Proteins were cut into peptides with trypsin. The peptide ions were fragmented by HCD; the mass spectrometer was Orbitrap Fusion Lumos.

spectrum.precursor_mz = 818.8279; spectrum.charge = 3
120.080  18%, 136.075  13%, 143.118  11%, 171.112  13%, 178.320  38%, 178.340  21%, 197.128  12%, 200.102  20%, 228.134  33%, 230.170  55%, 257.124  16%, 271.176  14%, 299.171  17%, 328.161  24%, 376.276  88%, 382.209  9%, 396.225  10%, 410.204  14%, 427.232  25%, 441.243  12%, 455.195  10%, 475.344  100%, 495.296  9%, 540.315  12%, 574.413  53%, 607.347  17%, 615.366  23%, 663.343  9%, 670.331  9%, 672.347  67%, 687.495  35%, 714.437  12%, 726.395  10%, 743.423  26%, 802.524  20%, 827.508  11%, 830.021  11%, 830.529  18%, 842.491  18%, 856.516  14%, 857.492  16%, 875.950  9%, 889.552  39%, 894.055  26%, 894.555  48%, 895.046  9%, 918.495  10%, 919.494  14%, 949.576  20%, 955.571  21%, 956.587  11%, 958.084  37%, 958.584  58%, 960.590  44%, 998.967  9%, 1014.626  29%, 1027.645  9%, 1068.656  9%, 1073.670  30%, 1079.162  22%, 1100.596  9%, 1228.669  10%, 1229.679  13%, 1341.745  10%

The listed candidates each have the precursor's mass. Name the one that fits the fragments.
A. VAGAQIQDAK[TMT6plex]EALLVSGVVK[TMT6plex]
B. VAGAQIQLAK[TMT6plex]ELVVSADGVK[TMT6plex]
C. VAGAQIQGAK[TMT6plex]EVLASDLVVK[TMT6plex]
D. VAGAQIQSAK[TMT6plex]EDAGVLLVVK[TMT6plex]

C, i.e. VAGAQIQGAK[TMT6plex]EVLASDLVVK[TMT6plex]. Count of matched b and y ions: 11 for A, 10 for B, 17 for C and 12 for D.

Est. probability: 99%
Peak identities: 475.344 is y2, 376.276 is y1, 958.584 is y14(2+)+i, 230.170 is tag ion, 574.413 is y3, 894.555 is y13(2+)+i, 960.590 is y7, 889.552 is y6, 958.084 is y14(2+), 687.495 is y4, 228.134 is b3, 1073.670 is y8, 1014.626 is y15(2+), 894.055 is y13(2+), 427.232 is b5, 328.161 is int(AGAQ), 615.366 is int(GAK[TMT6plex]E), 949.576 is y14-NH3(2+), 802.524 is y5, 200.102 is int(AQ), 830.529 is y11(2+)+i, 299.171 is b4, 257.124 is int(GAQ), 271.176 is a4, 410.204 is b5-NH3, 171.112 is b2, 441.243 is int(AQIQ), 540.315 is b6, 830.021 is y11(2+), 143.118 is a2